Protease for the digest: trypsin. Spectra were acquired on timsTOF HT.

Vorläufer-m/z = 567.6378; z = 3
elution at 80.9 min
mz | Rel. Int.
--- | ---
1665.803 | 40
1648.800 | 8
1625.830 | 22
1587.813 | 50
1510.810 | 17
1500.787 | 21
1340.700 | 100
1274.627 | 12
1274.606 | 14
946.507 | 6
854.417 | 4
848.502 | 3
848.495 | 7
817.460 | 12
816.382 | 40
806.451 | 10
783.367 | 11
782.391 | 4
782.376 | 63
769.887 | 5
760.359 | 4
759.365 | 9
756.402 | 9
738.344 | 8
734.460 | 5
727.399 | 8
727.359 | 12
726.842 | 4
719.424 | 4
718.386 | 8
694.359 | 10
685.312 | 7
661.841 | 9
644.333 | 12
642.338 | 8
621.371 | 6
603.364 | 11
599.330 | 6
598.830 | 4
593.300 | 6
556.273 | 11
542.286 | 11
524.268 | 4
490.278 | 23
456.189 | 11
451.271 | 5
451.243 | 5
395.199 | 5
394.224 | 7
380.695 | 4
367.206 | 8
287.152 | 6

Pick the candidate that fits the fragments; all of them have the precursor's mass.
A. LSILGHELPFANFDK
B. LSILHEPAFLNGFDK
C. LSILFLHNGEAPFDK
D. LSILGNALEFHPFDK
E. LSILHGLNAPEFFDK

(E)
Count the b and y ions that match: 5 for A, 4 for B, 4 for C, 4 for D and 10 for E.

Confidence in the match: 0.99
Peak annotations:
451.271	b9-18^2+
556.273	y4
603.364	b6-18
621.371	b6
685.312	y5
694.359	y12^2+
734.460	b7
782.376	y6
848.502	b8
1274.606	y11
1500.787	y13
1587.813	y14